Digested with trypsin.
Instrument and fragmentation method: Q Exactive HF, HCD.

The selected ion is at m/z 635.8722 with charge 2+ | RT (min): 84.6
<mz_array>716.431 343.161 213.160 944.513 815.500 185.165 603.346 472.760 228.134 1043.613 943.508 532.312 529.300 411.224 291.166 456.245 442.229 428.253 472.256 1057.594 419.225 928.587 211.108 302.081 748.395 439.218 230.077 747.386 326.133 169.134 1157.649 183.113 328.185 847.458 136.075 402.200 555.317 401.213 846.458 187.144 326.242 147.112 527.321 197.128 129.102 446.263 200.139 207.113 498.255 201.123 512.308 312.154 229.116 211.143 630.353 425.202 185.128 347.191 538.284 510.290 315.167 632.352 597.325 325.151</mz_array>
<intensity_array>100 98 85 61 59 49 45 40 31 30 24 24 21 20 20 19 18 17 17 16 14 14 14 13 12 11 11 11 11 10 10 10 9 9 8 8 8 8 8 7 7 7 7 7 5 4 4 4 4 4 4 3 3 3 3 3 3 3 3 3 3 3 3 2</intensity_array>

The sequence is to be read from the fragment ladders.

The precursor ion (m/z 635.8722, charge 2+) has a neutral mass of 1269.730 Da.

In the y series, reading runs from the C-terminus and begins at water plus a proton (19.018):
y1 147.112: +128.094 = K
y3 291.166: +144.054 = maybe G + S; order not shown
y4 419.225: +128.059 = Q
y5 532.312: +113.087 = L/I
y6 603.346: +71.034 = A
y7 716.431: +113.085 = L/I
y8 815.500: +99.069 = V
y9 928.587: +113.087 = L/I
y10 1043.613: +115.026 = D
y11 1157.649: +114.036 = N
Mass difference, last y ion to MH+: 113.09 = L/I

Beginning at a proton (1.007), read the b ions from the N-terminus:
b2 228.134: +227.127 = maybe A + R, or L/I + N, or Q + V; order not shown
b3 343.161: +115.027 = D
b4 456.245: +113.084 = L/I
b5 555.317: +99.072 = V

Sequence with mass gaps: LNDLVLALQ<gap 144.054>K. Read L as L or I.

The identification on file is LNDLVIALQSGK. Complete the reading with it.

SG weighs 144.053, for the gap of 144.054.
The peptide's calculated mass is 1269.729 Da.

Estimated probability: 0.99
Peak identities: y1 (147.112) | y3 (291.166) | y4 (419.225) | y5 (532.312) | y6 (603.346) | y7 (716.431) | y8 (815.500) | y9 (928.587) | y10 (1043.613) | y11 (1157.649) | b2 (228.134) | b3 (343.161) | b4 (456.245) | b5 (555.317) | y1-H2O (129.102) | y4-H2O (401.213) | y4-NH3 (402.200) | b2-NH3 (211.108) | b3-H2O (325.151) | b3-NH3 (326.133) | b4-NH3 (439.218) | b5-NH3 (538.284) | a2 (200.139) | a3 (315.167) | a4 (428.253) | a5 (527.321) | IA internal (185.128) | DL-CO internal (201.123) | DL internal (229.116) | ND internal (230.077) | DLV internal (328.185) | NDLV internal (442.229)
Further peaks fit a co-eluting peptide: LVLPVDSVVAEK, charge 2, m/z 634.88; its peaks: b2 (213.160) | b3 (326.242) | y3 (347.191) | y4 (446.263) | y7 (747.386) | y8 (846.458) | y9 (943.508)